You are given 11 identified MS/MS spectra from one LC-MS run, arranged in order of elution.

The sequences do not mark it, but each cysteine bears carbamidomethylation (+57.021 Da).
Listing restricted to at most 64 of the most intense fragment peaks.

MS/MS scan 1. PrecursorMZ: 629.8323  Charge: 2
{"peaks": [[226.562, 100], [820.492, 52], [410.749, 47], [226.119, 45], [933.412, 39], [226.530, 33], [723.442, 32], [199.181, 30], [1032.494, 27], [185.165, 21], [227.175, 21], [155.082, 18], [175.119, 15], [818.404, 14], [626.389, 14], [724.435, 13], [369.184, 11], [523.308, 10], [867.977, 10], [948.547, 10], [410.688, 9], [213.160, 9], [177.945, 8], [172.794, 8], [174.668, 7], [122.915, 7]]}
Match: LLVDGNQNMVR
Confidence: 90%
Calculated monoisotopic mass: 1257.6500 Da; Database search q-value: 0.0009
Ions assigned: [(175.119, "y1"), (199.181, "a2"), (227.175, "b2"), (818.404, "y7"), (933.412, "y8"), (1032.494, "y9")]

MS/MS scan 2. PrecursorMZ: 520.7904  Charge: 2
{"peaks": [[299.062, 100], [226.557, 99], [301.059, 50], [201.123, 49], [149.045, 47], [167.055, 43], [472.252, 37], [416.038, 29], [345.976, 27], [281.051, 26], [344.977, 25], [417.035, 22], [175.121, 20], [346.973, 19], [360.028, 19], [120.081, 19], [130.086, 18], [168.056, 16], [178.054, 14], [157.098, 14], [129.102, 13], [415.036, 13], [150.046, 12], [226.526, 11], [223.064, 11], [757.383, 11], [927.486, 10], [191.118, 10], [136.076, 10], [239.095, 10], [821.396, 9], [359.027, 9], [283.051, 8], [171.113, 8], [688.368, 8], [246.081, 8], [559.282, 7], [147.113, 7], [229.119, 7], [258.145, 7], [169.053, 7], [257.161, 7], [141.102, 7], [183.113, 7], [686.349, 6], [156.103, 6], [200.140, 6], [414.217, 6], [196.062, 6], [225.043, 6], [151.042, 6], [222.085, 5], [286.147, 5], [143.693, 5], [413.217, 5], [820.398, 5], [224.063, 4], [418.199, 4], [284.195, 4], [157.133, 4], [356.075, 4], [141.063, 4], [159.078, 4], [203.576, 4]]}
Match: IGLAVDPAER
Confidence: 90%
Calculated monoisotopic mass: 1039.5662 Da; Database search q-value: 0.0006
Ions assigned: [(171.113, "b2"), (175.121, "y1"), (284.195, "b3"), (286.147, "y2-H2O"), (472.252, "y4"), (686.349, "y6"), (757.383, "y7"), (927.486, "y9")]

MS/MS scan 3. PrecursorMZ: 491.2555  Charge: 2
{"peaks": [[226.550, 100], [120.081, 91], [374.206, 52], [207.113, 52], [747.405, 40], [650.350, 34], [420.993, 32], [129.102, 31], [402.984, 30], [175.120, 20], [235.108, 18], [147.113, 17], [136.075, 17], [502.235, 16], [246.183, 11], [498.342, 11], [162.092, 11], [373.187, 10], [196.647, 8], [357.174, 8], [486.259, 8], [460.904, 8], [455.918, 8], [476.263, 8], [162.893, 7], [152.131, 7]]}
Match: FSPFQEVK
Confidence: 95%
Calculated monoisotopic mass: 980.4967 Da; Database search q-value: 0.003
Ions assigned: [(120.081, "imm(F)"), (129.102, "y1-H2O"), (147.113, "y1"), (207.113, "a2"), (235.108, "b2"), (246.183, "y2"), (373.187, "internal PFQ"), (374.206, "y6++"), (486.259, "y4-NH3"), (650.350, "y5"), (747.405, "y6")]

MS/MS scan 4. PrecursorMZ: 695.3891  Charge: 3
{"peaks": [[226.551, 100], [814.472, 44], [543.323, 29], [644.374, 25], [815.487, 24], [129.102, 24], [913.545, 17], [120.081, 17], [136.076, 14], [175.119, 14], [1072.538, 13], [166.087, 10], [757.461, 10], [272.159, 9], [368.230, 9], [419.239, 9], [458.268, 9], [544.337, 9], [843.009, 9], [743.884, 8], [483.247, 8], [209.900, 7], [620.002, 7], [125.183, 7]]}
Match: YLTHQLGSTAVVGITGTPLR
Confidence: 90%
Calculated monoisotopic mass: 2083.1426 Da; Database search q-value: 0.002
Ions assigned: [(136.076, "imm(Y)"), (175.119, "y1"), (272.159, "internal TAV"), (368.230, "y3-NH3"), (543.323, "y5"), (644.374, "y6"), (757.461, "y7"), (814.472, "y8"), (913.545, "y9"), (1072.538, "b10")]

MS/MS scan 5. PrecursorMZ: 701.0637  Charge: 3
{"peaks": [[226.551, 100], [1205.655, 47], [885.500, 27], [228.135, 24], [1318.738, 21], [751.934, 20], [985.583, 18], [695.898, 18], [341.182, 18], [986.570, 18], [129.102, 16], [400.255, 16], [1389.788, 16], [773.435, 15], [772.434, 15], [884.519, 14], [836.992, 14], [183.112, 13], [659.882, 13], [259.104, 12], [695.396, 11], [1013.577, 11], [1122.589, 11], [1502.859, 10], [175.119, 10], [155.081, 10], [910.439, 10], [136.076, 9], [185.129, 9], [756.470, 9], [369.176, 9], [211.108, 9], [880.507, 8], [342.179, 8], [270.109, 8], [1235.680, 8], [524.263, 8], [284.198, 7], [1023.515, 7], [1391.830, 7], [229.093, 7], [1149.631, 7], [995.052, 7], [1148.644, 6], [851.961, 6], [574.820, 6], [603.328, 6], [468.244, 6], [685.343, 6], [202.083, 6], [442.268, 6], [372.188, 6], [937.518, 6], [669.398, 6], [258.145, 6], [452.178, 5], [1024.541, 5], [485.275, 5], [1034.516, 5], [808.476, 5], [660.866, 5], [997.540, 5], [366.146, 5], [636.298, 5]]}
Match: INNSGILALGYTQSLRPGVK
Confidence: 99%
Calculated monoisotopic mass: 2100.1691 Da; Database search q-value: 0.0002
Ions assigned: [(129.102, "y1-H2O"), (136.076, "imm(Y)"), (211.108, "b2-NH3"), (228.135, "b2"), (258.145, "internal SGI"), (259.104, "internal NSG"), (284.198, "internal GIL"), (342.179, "b3"), (372.188, "internal NSGI"), (400.255, "y4"), (574.820, "y10++"), (603.328, "y11++"), (659.882, "y12++"), (695.396, "y13++"), (695.898, "y13++ M+1"), (751.934, "y14++"), (756.470, "y7"), (808.476, "y15++"), (836.992, "y16++"), (880.507, "y17++"), (884.519, "y8"), (937.518, "y18++"), (985.583, "y9"), (1148.644, "y10"), (1205.655, "y11"), (1318.738, "y12"), (1389.788, "y13"), (1502.859, "y14")]

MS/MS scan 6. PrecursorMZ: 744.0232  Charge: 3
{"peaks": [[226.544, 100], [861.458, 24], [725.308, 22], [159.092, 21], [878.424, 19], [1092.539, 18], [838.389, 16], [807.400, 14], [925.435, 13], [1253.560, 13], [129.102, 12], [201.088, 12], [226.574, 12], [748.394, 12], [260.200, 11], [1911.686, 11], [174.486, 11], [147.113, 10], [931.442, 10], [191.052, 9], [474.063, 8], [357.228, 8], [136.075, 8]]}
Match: TIHEEEVSNVDVAESMAELK
Confidence: 90%
Calculated monoisotopic mass: 2229.0471 Da; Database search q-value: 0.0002
Ions assigned: [(129.102, "y1-H2O"), (147.113, "y1"), (260.200, "y2"), (807.400, "y7"), (838.389, "b7"), (878.424, "y8"), (925.435, "b8"), (1092.539, "y10"), (1253.560, "b11")]

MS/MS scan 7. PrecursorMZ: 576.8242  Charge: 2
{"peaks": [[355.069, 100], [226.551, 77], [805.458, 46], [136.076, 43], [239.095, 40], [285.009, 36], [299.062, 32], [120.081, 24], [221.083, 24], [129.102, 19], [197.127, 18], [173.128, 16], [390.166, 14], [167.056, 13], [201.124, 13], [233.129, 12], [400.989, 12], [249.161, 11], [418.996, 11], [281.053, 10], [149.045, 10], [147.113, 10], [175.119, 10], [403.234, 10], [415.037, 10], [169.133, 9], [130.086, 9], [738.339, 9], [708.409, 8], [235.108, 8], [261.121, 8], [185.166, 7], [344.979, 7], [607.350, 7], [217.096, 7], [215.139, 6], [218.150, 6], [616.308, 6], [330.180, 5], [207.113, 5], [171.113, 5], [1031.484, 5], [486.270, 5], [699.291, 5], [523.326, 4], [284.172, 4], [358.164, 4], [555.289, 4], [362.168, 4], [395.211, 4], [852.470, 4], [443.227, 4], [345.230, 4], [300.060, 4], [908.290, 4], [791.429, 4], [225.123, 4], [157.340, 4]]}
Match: FSLPTYVGIR
Confidence: 99%
Calculated monoisotopic mass: 1151.6339 Da; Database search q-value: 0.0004
Ions assigned: [(120.081, "imm(F)"), (136.076, "imm(Y)"), (175.119, "y1"), (207.113, "a2"), (217.096, "b2-H2O"), (235.108, "b2"), (330.180, "b3-H2O"), (345.230, "y3"), (403.234, "y7++"), (607.350, "y5"), (708.409, "y6"), (805.458, "y7")]

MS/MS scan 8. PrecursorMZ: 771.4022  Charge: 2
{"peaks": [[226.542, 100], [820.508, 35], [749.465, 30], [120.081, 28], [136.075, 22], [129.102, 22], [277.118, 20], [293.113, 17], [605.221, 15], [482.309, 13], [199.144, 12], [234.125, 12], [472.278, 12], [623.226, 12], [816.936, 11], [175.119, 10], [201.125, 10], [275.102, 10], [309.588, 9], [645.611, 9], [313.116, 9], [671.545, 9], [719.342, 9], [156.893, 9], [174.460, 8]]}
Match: [Acetyl]-SYENSVAPAVPLPR
Confidence: 90%
Calculated monoisotopic mass: 1540.7886 Da; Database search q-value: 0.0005
Ions assigned: [(136.075, "imm(Y)"), (175.119, "y1"), (275.102, "b2-H2O"), (293.113, "b2"), (482.309, "y4"), (605.221, "b5-H2O"), (623.226, "b5"), (749.465, "y7"), (820.508, "y8")]

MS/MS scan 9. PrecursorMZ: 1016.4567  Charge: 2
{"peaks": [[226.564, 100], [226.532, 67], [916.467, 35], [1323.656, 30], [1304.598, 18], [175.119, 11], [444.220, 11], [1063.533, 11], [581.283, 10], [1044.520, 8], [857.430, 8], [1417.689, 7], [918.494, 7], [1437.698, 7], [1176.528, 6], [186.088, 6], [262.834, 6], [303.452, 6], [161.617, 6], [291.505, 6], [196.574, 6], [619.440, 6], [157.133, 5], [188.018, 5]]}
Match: EGMNYNPYFPGNAISMAR
Confidence: 90%
Calculated monoisotopic mass: 2030.8979 Da; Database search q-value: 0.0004
Ions assigned: [(175.119, "y1"), (916.467, "y9"), (1063.533, "y10"), (1323.656, "y12"), (1437.698, "y13")]

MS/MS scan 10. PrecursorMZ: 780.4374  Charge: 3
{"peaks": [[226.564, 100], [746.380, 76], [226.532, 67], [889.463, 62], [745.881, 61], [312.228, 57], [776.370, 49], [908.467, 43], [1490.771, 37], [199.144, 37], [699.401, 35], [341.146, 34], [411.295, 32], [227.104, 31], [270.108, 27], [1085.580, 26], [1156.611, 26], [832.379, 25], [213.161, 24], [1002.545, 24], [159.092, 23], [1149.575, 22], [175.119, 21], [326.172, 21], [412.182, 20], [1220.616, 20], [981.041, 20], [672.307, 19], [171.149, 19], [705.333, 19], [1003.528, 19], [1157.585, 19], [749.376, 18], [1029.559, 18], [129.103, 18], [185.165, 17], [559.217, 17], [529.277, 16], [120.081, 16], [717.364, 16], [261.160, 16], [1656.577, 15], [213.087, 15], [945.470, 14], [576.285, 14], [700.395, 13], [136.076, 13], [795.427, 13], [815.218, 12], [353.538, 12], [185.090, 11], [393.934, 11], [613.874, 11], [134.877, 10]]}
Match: VVIVIPEVPGFAGQVKDETSVR
Confidence: 90%
Calculated monoisotopic mass: 2338.2896 Da; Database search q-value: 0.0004
Ions assigned: [(120.081, "imm(F)"), (171.149, "a2"), (175.119, "y1"), (199.144, "b2"), (312.228, "b3"), (326.172, "internal PEV"), (411.295, "b4"), (745.881, "y14++"), (746.380, "y14++ M+1"), (795.427, "y15++"), (908.467, "y17++"), (981.041, "b19-H2O++"), (1490.771, "y14")]
Further peaks fit a co-eluting peptide: DPGAAM[Oxidation]IIAELCQR/2 at m/z 780.88, with b2 213.087, b3 270.108, b4 341.146, b5 412.182, b6 559.217, b7 672.307, y5 705.333, y6 776.370, y7 889.463, y8 1002.545, y9 1149.575, y10 1220.616

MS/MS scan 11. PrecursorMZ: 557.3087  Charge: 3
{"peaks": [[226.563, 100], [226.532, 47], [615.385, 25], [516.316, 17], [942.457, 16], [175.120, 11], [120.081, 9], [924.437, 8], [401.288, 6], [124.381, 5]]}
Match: EAVREVEEIVDILR
Confidence: 90%
Calculated monoisotopic mass: 1668.9046 Da; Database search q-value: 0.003
Ions assigned: [(175.120, "y1"), (401.288, "y3"), (516.316, "y4"), (615.385, "y5"), (924.437, "b8-H2O"), (942.457, "b8")]

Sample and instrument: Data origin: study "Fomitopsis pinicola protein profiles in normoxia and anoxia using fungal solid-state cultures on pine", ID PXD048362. Species of origin: Fomitopsis pinicola. Cleavage enzyme: trypsin. Instrument = Orbitrap Exploris 480.